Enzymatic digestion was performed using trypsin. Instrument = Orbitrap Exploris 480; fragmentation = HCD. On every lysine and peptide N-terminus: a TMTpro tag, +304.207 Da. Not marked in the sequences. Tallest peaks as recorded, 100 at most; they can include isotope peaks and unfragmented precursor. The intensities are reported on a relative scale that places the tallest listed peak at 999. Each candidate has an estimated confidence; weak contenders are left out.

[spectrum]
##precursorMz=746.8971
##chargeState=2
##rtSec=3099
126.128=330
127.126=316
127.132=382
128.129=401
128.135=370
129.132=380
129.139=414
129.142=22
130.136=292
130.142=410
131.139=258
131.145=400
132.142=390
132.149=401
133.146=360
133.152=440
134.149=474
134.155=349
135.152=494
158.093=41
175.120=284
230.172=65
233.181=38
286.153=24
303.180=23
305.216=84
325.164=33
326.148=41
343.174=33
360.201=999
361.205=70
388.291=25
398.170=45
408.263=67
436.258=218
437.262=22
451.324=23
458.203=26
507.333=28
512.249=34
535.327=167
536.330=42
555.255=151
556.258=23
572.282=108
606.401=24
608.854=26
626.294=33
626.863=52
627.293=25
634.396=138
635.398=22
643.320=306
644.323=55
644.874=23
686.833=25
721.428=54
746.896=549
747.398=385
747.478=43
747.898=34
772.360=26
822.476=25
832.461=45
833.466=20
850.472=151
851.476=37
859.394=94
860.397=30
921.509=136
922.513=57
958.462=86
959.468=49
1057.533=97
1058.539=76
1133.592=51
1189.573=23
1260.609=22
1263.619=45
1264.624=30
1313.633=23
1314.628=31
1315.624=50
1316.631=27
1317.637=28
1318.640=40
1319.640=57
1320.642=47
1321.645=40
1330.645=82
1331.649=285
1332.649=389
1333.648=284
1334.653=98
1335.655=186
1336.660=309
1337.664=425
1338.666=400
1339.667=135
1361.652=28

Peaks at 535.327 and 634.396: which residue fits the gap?
The gap comes to 99.069. The residue that fits is valine (V), residue mass 99.068.

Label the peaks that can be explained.
175.120 = y1 +R | 303.180 = y2 +Q | 360.201 = y3 +G | 572.282 = y5 +PD | 643.320 = y6 +A | 772.360 = y7 +E | 859.394 = y8 +S | 958.462 = y9 +V | 1057.533 = y10 +V | 436.258 = b1 +M | 535.327 = b2 +V | 634.396 = b3 +V | 721.428 = b4 +S | 850.472 = b5 +E | 921.509 = b6 +A | 1133.592 = b8 +PD | 158.093 = y1-NH3 | 286.153 = y2-NH3 | 343.174 = y3-NH3 | 458.203 = y4-NH3 | 555.255 = y5-NH3 | 626.294 = y6-NH3 | 832.461 = b5-H2O | 408.263 = a1 | 507.333 = a2 | 606.401 = a3 | 822.476 = a5 | 746.896 = p^2 | 398.170 = internal PDGQ | 305.216 = cleaved tag | 126.128 = tag reporter | 127.126 = tag reporter | 127.132 = tag reporter | 128.129 = tag reporter | 128.135 = tag reporter | 129.132 = tag reporter | 129.139 = tag reporter | 129.142 = tag reporter | 130.136 = tag reporter | 130.142 = tag reporter | 131.139 = tag reporter | 131.145 = tag reporter | 132.142 = tag reporter | 132.149 = tag reporter | 133.146 = tag reporter | 133.152 = tag reporter | 134.149 = tag reporter | 134.155 = tag reporter | 135.152 = tag reporter | 361.205 = y3 iso1 | 437.262 = b1 iso1 | 536.330 = b2 iso1 | 556.258 = y5-NH3 iso1 | 627.293 = y6-NH3 iso1 | 635.398 = b3 iso1 | 644.323 = y6 iso1 | 747.398 = p^2 iso1 | 747.898 = p^2 iso2 | 833.466 = b5-H2O iso1 | 851.476 = b5 iso1 | 860.397 = y8 iso1 | 922.513 = b6 iso1 | 959.468 = y9 iso1 | 1058.539 = y10 iso1

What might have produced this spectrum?
1. MVVSEAPDGQR (99%)

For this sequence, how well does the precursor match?
The theoretical m/z is 746.8911, which gives an error of +8.1 ppm.